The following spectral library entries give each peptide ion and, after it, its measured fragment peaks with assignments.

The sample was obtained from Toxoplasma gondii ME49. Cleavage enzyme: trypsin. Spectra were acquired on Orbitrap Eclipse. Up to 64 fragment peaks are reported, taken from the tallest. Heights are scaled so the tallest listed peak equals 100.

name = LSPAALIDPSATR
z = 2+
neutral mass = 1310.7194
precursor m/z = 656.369
Product m/z  rel_int  Annotation
102.05  5
110.07  6
120.08  8
129.10  10
136.07  10
141.10  11  PA-CO internal
143.12  14
147.11  6
169.10  21  PA internal
171.11  10
173.13  6  a2
175.12  8  y1
197.13  7
201.12  8  b2
211.14  5
227.10  6
233.16  5
240.13  33  PAA internal
244.17  12
247.11  5
256.13  5  SPA internal
265.12  7
284.68  4
325.19  9
325.22  8
327.17  6  SPAA internal
338.18  19
352.17  9
353.22  21  PAAL internal
358.21  5
370.16  4
408.72  12
440.25  11  b5
466.30  6  PAALI internal
479.22  7
506.78  6
507.22  13
531.29  100  y5
551.31  4
553.33  5  b6
556.31  20  y11 2+
568.35  23
581.33  8  PAALID internal
639.38  15
646.32  35  y6
703.35  10
759.40  43  y7
768.43  9
806.36  5
807.37  8
816.42  8
869.47  13
872.48  36  y8
899.49  9
929.51  5
943.52  43  y9
954.43  4
982.55  5
1014.56  23  y10
1051.49  8
1088.53  5
1111.61  14  y11
1230.63  6
1291.76  14
END
Reliability: 0.99

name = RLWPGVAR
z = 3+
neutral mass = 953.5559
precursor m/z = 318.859
Product m/z  rel_int  Annotation
84.08  6
86.10  25  imm L/I
112.09  19  imm R-NH3
114.07  8
114.10  3
115.09  9
116.07  12
120.08  23
127.09  3  b2-NH3 2+
129.10  15  GV-CO internal
130.06  26
130.09  4
132.08  24
136.08  14
141.10  3
144.08  5
147.11  5
155.08  13  PG internal
157.10  6  GV internal
157.11  24  y1-H2O
158.09  22  y1-NH3
159.09  100  imm W
170.06  64
175.12  80  y1
183.15  7
185.12  3
186.12  3
187.09  14
201.12  3
206.09  4
211.14  4
214.64  35
225.17  15
228.64  4  b3 2+
229.13  18  y2-NH3
242.20  32  a2
246.16  16  y2
249.16  9
250.15  8  y5 2+
253.17  5  b2-NH3
254.15  6  PGV internal
255.15  7
269.21  4
270.19  35  b2
272.18  5
275.14  8
321.16  11
322.19  4
338.18  18
345.22  15  y3
375.23  6
376.24  7
385.22  4  y4-NH3
402.25  62  y4
411.25  4
428.28  39  a3
438.26  4  b3-H2O
451.27  37
456.27  29  b3
469.26  12
499.30  26  y5
506.27  5
582.35  4  a5
610.34  4  b5
END
Reliability: 0.99

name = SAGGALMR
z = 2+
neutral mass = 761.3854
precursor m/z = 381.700
Product m/z  rel_int  Annotation
70.06  6
72.08  5
74.06  2
84.04  4
84.08  15
86.10  100  imm L/I
87.05  6
101.07  3
110.07  8
112.09  3  imm R-NH3
113.07  4
115.09  2
120.08  11
126.59  2
129.09  2
129.10  28
130.09  3
131.08  36  a2
136.08  4
141.07  3  b2-H2O
144.86  2
147.11  8
158.09  2  y1-NH3
159.08  10  b2
166.48  3
175.12  15  y1
181.50  4
186.09  3  AGG internal
198.09  3  b3-H2O
199.18  22
209.09  4
226.12  9
233.16  5
243.15  9
261.16  4
262.12  3
262.80  2
265.12  2
271.18  3
275.21  10
289.13  3  y2-NH3
299.17  3  GGAL internal
372.22  2
373.19  3  parent-NH3 2+
389.25  6
419.24  6  y3
519.29  3
536.32  22
547.30  8  y5
587.29  2  y6-NH3
604.32  45  y6
616.41  2
649.40  16
675.36  3  y7
END
Reliability: 0.99

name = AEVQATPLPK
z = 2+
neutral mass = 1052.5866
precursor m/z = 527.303
Product m/z  rel_int  Annotation
84.04  10  imm E-H2O
84.08  15  imm K-NH3
86.10  36  imm L/I
102.05  10  imm E
110.07  18
119.08  7
129.10  22  y1-H2O
136.08  29
143.12  31
147.11  7  y1
157.13  16
171.11  9
173.09  27  a2
173.13  38
175.12  12
181.52  11
199.11  24
201.09  34  b2
201.12  16
220.17  8
226.16  7  y2-H2O
227.10  20
228.13  9
244.17  65  y2
251.15  12
262.15  8
319.75  7
368.72  8  y7-H2O 2+
413.19  12
433.22  10
441.73  24
442.23  100
451.91  8
454.30  17  y4
494.61  12
555.36  13  y5
571.32  11
626.39  26  y6
640.30  20
656.35  25
657.35  47
737.42  9  y7-NH3
754.45  26  y7
762.27  9
785.39  16
786.40  45
853.51  9  y8
883.45  31
908.69  8
1040.55  9
END
Reliability: 0.99

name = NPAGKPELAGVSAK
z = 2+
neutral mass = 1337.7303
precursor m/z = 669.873
Product m/z  rel_int  Annotation
129.10  14  y1-H2O
130.09  3  y1-NH3
147.11  7  y1
169.10  3  PA internal
175.12  4
184.11  6  a2
186.12  7  GK internal
195.08  9  b2-NH3
212.10  27  b2
216.10  11
218.15  6  y2
224.10  5
226.12  4  PAG internal
227.10  3  PE internal
230.08  5
246.16  5
257.16  4  AGK internal
265.13  7  b3-H2O
266.11  16  b3-NH3
283.14  13  b3
305.18  12  y3
313.11  3
314.10  5
323.14  11  b4-NH3
331.12  41
340.16  9  b4
345.22  3
354.21  11  PAGK internal
392.19  5
399.19  6
416.21  4
427.18  3
433.22  3
434.20  5
444.21  3
451.23  4  b5-NH3
461.27  8  y5
468.25  10  b5
532.31  9  y6
539.32  4
562.31  3
564.32  5  y12 2+
567.31  8  PELAGV internal
579.34  25
612.85  30  y13 2+
645.39  8  y7
652.35  3
660.87  9  parent-H2O 2+
661.36  12  parent-NH3 2+
680.38  4
737.41  22
752.43  3
824.44  58
853.47  4  y9-H2O
871.49  100  y9
877.46  6
895.47  63
935.50  3  b10
999.58  7  y10
1008.56  14
1034.57  3  b11
1056.61  36  y11
1123.58  15
1127.64  11  y12
END
Reliability: 0.99